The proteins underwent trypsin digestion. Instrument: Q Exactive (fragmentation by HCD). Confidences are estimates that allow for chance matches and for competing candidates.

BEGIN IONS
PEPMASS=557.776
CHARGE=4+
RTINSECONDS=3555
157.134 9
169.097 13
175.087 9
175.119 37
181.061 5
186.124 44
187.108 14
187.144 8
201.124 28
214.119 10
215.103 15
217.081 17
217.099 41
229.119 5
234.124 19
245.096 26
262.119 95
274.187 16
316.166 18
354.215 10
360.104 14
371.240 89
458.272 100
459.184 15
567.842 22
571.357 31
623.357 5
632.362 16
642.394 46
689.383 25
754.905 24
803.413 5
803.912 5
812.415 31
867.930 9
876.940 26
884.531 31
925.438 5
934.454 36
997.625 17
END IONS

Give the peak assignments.
175.12 -> y1 | 274.19 -> y2 | 371.24 -> y3 | 186.12 -> y3^2+ | 458.27 -> y4 | 571.36 -> y5 | 642.39 -> y6 | 884.53 -> y7 | 567.84 -> y9^2+ | 632.36 -> y10^2+ | 689.38 -> y11^2+ | 754.91 -> y12^2+ | 812.42 -> y13^2+ | 876.94 -> y14^2+ | 934.45 -> y15^2+ | 262.12 -> b2 | 354.22 -> y3-NH3 | 623.36 -> y10-H2O^2+ | 803.41 -> y13-H2O^2+ | 867.93 -> y14-H2O^2+ | 925.44 -> y15-H2O^2+ | 459.18 -> b4-NH3 | 234.12 -> a2 | 187.11 -> internal-VD-CO | 201.12 -> internal-LS | 214.12 -> internal-NV | 215.10 -> internal-VD | 360.10 -> internal-DED | 803.91 -> y13-H2O^2+ iso1

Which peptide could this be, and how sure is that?
FNVDEDMNEHIK[+114.0429]ALSPVR, high

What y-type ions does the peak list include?
y1, y2, y3, y4, y5, y6, y7, y9, y10, y11, y12, y13, y14 and y15.

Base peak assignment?
What appears at m/z 458.272 is y4, namely the last 4 residues (SPVR), charge 1+.